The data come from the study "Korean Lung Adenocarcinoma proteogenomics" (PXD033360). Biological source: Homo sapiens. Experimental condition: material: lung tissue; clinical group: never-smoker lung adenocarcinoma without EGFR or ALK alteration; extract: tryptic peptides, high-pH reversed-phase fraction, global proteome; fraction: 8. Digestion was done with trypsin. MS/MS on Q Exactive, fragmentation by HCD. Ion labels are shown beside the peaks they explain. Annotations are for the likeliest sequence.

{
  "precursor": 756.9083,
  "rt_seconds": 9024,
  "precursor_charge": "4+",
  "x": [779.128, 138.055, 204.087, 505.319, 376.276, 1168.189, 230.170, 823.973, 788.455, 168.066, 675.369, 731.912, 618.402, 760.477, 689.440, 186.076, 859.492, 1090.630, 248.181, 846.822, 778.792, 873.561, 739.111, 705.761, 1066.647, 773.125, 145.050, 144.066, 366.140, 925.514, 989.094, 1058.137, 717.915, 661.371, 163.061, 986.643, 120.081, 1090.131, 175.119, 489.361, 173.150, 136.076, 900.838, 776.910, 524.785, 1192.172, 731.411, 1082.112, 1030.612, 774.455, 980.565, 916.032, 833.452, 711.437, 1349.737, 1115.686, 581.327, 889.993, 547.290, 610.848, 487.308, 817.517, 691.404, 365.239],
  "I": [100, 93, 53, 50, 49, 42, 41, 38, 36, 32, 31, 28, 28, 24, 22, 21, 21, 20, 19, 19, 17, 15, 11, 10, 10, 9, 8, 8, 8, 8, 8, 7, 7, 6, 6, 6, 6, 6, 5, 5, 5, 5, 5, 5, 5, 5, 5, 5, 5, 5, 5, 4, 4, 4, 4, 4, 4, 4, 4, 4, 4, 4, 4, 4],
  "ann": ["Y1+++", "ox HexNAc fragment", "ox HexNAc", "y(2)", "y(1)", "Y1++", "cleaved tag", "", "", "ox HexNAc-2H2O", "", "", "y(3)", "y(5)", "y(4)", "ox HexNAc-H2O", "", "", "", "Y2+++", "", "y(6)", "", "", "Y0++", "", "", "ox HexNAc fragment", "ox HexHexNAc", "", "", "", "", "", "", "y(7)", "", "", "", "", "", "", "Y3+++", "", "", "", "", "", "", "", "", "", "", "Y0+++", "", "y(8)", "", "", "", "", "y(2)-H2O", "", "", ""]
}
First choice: [+229.1629]-N[+892.3172]STK[+229.1629]QEILAALEK[+229.1629]
P(correct): 0.90
Modified residues: a TMT 6/10/11-plex tag on the N-terminus, an N-glycan of composition HexNAc2Hex3 on N1, a TMT 6/10/11-plex tag on K4 and a TMT 6/10/11-plex tag on K13; Molecular formula: C120[13C]12H225N22[15N]3O53; Error: +1.6 ppm; Share of listed intensity explained: 61%; Bonds covered: 8 of 12; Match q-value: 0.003; Taxon: Homo sapiens; Order not shown by the fragments: N1-Q5